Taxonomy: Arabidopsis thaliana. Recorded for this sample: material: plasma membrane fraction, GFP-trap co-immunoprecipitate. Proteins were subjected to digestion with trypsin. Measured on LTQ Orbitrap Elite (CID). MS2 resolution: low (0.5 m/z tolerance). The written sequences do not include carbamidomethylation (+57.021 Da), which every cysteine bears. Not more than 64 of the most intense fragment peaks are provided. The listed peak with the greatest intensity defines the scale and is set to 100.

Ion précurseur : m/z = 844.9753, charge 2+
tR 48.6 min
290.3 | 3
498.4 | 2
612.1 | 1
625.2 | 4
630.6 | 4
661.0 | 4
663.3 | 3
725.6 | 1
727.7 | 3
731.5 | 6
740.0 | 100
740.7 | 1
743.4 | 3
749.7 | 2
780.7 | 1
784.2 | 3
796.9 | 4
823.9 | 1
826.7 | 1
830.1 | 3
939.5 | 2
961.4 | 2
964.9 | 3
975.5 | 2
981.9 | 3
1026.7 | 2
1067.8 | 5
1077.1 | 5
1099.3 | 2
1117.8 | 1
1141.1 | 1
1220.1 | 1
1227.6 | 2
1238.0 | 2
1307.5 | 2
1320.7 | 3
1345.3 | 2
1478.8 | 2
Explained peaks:
| m/z | ion |
|---|---|
| 498.4 | y4+ |
| 725.6 | y6+ +NI |
| 826.7 | y7+ +T |
| 1067.8 | y9+ +QL |
| 1238.0 | y11+ +GL |
| 663.3 | y12++ +S |
| 740.0 | y14++ +PG |
| 796.9 | y15++ +I |
| 964.9 | b10+ |
| 290.3 | b3-H2O+ |
Match: PIPGSGLQLTNISHVR (0.99)
Formula: C74H125N23O22 | Calculated monoisotopic mass: 1687.9370 Da | Intensity explained: 65% | Backbone bonds with an ion: 8 of 15 | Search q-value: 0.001 | Neutral mass: 1687.936 Da | Residues whose order the peaks leave open: P3-G4, G6-L7, Q8-L9, N11-I12, S13-R16